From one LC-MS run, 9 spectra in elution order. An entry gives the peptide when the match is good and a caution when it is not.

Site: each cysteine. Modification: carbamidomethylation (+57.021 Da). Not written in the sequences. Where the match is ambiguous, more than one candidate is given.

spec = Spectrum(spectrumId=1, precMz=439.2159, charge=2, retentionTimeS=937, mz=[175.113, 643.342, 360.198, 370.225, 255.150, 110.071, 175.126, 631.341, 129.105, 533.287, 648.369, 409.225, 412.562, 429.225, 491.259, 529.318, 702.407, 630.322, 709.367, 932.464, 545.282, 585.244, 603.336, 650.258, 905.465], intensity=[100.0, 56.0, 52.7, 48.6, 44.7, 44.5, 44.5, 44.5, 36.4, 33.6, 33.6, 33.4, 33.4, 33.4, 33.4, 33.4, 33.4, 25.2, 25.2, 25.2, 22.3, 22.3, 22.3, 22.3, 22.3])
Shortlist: no reliable match

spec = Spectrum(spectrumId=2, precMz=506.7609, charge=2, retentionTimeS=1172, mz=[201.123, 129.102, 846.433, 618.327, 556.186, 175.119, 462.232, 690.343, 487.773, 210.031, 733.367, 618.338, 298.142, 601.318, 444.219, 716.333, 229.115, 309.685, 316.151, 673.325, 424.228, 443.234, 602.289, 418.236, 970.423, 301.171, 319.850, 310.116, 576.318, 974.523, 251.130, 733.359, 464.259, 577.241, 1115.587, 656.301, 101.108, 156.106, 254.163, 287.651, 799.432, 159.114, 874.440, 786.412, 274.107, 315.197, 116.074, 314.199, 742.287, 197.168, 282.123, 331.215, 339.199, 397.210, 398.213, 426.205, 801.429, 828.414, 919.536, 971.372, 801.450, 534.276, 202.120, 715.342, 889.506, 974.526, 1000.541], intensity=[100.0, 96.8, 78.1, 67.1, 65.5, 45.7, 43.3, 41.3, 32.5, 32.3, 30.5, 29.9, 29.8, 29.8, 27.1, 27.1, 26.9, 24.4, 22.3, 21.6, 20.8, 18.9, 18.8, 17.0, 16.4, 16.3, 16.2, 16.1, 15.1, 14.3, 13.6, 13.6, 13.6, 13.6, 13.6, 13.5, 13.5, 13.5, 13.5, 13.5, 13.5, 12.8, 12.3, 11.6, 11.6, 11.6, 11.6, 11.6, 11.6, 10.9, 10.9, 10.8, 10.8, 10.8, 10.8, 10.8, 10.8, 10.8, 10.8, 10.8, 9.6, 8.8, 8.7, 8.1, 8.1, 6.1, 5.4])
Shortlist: no reliable match

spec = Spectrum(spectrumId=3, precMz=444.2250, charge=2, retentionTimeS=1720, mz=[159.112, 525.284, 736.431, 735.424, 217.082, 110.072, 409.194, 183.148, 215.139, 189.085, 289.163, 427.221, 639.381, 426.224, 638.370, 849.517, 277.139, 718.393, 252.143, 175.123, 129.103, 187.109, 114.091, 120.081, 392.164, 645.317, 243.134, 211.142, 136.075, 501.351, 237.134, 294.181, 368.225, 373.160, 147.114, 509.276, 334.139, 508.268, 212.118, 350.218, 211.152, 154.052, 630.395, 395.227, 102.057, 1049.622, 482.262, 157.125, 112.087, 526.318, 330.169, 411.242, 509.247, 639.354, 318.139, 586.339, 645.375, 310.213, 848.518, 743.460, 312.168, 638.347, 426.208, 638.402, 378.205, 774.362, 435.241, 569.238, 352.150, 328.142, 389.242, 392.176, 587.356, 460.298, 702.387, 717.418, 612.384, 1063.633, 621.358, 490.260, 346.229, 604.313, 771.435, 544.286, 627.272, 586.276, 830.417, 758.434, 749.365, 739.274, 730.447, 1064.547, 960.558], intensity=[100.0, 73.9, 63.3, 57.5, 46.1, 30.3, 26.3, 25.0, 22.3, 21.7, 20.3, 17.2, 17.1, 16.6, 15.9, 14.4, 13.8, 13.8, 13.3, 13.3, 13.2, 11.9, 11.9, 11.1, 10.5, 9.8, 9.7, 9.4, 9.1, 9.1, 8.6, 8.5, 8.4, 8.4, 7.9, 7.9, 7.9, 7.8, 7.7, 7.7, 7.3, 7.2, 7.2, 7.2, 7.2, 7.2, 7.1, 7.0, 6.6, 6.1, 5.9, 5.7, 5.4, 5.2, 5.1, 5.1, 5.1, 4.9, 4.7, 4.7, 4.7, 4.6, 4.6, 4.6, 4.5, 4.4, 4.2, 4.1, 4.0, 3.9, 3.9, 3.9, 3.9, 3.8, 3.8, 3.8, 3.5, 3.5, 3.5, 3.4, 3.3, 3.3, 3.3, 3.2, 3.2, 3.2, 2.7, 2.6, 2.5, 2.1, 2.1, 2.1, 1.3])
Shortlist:
- LEYSTFK (prob. 90%)
Identified fragments: imm F = 120.08, y1-H2O = 129.10, imm Y = 136.08, y1 = 147.11, a2 = 215.14, b2 = 243.13, y2 = 294.18, a3 = 378.21, y3 = 395.23, y4 = 482.26, y5 = 645.32, y6 = 774.36

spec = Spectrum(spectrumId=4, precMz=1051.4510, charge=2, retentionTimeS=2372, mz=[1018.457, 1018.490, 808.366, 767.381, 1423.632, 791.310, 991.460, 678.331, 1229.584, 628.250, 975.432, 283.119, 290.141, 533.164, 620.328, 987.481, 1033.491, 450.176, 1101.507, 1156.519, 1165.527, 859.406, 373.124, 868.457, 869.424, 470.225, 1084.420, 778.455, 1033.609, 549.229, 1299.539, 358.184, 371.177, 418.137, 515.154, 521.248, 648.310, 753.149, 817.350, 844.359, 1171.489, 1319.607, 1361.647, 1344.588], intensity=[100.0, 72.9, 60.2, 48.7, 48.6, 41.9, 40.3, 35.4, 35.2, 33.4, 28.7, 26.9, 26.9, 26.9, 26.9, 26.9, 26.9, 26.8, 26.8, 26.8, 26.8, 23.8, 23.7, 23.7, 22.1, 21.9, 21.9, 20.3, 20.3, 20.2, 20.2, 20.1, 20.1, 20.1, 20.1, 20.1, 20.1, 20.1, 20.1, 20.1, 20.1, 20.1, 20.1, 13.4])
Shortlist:
- LYCEQDQM(+15.99)PICVVCDR (prob. 90%)
Identified fragments: y2 = 290.14, y3 = 450.18, y5 = 648.31, b6-H2O = 791.31, y8 = 1018.49, b8 = 1084.42, y9 = 1165.53, y10-CH4SO = 1229.58

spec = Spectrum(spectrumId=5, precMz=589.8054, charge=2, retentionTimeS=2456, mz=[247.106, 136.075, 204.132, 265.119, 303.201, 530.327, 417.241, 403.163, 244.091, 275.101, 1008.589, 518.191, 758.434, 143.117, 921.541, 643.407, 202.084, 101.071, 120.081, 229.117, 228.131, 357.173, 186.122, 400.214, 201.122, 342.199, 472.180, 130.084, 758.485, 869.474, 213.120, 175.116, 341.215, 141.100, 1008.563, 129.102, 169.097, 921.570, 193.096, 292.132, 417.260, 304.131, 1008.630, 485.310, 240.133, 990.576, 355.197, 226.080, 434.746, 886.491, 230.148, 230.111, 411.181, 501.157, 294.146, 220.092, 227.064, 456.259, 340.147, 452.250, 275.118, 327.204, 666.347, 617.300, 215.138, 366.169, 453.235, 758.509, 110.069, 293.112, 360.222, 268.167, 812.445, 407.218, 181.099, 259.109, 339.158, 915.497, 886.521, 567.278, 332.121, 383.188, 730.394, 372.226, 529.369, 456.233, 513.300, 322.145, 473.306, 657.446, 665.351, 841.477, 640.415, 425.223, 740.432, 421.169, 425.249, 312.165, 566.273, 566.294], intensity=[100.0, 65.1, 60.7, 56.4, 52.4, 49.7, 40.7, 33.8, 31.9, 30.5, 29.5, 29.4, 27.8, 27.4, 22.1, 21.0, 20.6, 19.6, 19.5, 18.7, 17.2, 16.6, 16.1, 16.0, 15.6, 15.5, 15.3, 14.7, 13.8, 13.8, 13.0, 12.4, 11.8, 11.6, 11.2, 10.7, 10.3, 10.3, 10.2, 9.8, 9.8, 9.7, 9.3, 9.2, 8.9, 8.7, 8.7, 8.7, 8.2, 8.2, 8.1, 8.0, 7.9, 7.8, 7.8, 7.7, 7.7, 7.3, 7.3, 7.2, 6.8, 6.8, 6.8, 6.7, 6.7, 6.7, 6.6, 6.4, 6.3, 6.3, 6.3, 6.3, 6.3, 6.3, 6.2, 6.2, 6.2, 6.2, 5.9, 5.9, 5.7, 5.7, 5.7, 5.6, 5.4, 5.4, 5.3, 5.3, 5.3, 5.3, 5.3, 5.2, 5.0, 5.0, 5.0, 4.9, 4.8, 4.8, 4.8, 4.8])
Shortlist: none found

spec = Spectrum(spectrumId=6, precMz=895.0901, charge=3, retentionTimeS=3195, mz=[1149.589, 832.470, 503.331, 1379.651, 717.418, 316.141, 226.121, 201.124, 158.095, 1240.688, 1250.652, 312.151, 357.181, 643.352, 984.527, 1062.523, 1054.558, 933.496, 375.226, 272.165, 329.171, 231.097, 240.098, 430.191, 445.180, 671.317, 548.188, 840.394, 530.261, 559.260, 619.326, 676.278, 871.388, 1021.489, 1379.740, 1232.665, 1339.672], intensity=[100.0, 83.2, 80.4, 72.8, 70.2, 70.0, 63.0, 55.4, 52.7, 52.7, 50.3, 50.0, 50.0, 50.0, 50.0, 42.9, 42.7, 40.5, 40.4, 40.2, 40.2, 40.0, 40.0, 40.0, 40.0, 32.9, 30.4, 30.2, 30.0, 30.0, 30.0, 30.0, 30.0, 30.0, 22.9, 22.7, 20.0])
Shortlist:
- TMTELNVESIGEETSETDVDSIRK (prob. 90%)
Identified fragments: int. NVES = 430.19, b4-H2O = 445.18, y4 = 503.33, y6 = 717.42, y8 = 933.50, y9 = 1062.52, y10 = 1149.59, y12 = 1379.65

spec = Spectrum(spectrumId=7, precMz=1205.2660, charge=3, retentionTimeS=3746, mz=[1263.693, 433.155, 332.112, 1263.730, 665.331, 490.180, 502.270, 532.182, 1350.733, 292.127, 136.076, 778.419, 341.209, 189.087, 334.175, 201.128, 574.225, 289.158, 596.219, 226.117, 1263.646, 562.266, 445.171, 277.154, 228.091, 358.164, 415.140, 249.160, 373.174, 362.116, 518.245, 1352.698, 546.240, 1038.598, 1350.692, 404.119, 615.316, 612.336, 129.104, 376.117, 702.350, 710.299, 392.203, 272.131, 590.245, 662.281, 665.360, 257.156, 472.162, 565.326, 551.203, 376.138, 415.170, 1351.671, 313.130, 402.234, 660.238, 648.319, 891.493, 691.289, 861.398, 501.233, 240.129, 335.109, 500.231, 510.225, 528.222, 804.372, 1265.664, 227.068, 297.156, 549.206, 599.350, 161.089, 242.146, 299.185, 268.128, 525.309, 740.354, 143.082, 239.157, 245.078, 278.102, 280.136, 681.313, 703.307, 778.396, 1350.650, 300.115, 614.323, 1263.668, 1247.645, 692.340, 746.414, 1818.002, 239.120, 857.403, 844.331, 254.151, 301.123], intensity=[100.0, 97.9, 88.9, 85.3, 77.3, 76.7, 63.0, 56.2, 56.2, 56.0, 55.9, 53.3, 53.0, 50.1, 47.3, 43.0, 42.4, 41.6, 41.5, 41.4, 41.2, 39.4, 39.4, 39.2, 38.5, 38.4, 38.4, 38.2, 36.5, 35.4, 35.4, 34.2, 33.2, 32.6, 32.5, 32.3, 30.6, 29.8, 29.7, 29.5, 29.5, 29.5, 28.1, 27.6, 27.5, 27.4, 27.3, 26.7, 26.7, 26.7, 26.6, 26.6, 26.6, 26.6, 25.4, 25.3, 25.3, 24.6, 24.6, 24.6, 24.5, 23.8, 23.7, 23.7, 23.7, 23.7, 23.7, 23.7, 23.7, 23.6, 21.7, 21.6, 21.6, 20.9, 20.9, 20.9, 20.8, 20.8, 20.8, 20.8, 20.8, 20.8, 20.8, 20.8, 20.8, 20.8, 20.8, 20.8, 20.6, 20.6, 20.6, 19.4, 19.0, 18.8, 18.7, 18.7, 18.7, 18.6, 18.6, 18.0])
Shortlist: unassigned

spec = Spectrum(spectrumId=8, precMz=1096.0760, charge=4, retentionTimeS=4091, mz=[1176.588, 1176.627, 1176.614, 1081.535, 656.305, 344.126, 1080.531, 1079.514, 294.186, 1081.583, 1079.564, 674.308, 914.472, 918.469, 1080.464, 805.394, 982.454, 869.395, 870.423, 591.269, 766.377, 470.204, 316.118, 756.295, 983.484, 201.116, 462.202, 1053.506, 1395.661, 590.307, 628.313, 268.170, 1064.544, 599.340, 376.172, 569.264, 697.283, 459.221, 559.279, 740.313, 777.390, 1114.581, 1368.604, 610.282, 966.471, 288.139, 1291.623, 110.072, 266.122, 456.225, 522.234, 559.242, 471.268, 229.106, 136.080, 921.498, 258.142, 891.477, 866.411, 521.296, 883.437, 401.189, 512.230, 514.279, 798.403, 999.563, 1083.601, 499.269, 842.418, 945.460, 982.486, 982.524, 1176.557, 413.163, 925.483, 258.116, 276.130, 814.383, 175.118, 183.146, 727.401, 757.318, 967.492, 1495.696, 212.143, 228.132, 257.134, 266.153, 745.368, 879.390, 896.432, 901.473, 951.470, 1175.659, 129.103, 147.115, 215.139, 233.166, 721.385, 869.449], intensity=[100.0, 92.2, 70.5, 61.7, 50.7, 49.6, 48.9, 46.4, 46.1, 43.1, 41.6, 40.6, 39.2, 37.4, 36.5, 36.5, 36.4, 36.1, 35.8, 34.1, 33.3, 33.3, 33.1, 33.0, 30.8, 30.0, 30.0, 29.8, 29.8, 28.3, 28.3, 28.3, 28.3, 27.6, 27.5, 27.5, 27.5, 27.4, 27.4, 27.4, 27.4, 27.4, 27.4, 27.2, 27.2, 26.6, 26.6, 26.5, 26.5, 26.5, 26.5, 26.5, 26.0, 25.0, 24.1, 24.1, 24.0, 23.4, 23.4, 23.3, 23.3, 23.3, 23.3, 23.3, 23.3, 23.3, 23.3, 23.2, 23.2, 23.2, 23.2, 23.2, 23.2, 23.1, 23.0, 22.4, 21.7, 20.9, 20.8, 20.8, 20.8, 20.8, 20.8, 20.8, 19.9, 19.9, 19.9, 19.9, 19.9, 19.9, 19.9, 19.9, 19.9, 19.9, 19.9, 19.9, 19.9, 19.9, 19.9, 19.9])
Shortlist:
- HQQQSM(+15.99)LLVPMDSPGITVIRPLSVFGLEDPPGGFAEVQFK (prob. 90%)
Identified fragments: imm H = 110.07, y1-H2O = 129.10, y1 = 147.12, b2 = 266.12, y2 = 294.19, b3-H2O = 376.17, b4 = 522.23, b5-H2O = 591.27, y6 = 721.39, b6 = 756.30, b7-CH4SO = 805.39, b7 = 869.40, y8 = 925.48, b8 = 982.49, y10 = 1079.56, b9 = 1081.54, y11 = 1176.61, y12 = 1291.62

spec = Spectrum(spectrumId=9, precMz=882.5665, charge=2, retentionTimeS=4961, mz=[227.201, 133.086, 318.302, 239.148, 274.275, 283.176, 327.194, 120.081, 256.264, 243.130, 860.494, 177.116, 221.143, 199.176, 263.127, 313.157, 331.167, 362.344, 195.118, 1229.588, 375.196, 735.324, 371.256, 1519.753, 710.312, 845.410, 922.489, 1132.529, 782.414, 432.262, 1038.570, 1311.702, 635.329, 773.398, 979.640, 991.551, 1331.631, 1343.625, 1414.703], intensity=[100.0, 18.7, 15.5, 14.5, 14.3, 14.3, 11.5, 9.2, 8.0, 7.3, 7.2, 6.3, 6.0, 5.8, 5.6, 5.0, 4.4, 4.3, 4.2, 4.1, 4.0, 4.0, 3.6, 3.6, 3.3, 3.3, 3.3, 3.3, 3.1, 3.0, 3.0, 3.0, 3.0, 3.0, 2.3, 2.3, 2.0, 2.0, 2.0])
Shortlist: none found

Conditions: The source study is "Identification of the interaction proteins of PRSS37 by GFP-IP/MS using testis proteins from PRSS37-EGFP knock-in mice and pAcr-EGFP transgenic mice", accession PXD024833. The sample comes from Mus musculus. Sample conditions: material: testis; genotype: pAcr-EGFP transgenic; extract: anti-GFP immunoprecipitation. The sample was digested using trypsin. Instrument = TripleTOF 5600.